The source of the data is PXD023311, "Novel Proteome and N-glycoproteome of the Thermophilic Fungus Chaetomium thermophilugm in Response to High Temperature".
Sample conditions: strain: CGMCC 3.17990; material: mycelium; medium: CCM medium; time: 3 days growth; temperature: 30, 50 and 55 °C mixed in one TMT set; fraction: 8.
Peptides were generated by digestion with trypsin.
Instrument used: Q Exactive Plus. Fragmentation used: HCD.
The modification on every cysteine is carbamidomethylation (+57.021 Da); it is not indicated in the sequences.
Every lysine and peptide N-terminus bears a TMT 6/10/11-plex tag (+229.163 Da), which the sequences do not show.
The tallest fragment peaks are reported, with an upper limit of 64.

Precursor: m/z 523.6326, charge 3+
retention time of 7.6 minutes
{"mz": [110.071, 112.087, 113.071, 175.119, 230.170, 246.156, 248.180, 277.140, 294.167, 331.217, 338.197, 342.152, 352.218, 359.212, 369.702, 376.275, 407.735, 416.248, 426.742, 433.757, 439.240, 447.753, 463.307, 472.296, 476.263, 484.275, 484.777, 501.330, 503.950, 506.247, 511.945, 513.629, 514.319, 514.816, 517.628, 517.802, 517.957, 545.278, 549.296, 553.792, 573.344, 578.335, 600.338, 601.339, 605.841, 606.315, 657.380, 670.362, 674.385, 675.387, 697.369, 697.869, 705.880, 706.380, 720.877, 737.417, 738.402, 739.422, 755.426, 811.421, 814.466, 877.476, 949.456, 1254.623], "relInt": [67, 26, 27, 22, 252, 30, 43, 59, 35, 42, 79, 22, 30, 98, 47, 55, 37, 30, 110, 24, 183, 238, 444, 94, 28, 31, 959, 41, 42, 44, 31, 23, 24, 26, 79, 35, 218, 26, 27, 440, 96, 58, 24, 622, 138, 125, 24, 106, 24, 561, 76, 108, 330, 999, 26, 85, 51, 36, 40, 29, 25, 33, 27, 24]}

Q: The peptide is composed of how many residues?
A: It contains 9 residues.

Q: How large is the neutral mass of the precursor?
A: It is 1567.876 Da, since (m/z − 1.00728) × 3 gives that value.

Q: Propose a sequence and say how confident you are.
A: ELEHRPDSK
Assignment confidence: very high

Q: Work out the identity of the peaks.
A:
| m/z | ion |
|---|---|
| 110.071 | Imm-H |
| 112.087 | Imm-R-NH3 |
| 230.170 | tag ion |
| 294.167 | int HR |
| 331.217 | a1+ |
| 338.197 | y4++ |
| 359.212 | b1+ |
| 369.702 | b4++ |
| 376.275 | y1+ |
| 407.735 | y5-NH3++ |
| 416.248 | y5++ |
| 439.240 | b5-NH3++ |
| 447.753 | b5++ |
| 463.307 | y2+ |
| 472.296 | b2+ |
| 476.263 | y6-NH3++ |
| 484.777 | y6++ |
| 506.247 | int HRPD |
| 517.628 | p-H2O+++ |
| 517.957 | p-NH3+++ |
| 545.278 | b7-NH3++ |
| 549.296 | y7++ |
| 553.792 | b7++ |
| 573.344 | a3+ |
| 578.335 | y3+ |
| 601.339 | b3+ |
| 605.841 | y8++ |
| 657.380 | y4-H2O+ |
| 675.387 | y4+ |
| 738.402 | b4+ |
| 814.466 | y5-NH3+ |
| 877.476 | b5-NH3+ |

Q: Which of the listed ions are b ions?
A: b1, b2, b3, b4, b5 and b7.

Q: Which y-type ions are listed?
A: y1, y2, y3, y4, y5, y6, y7 and y8.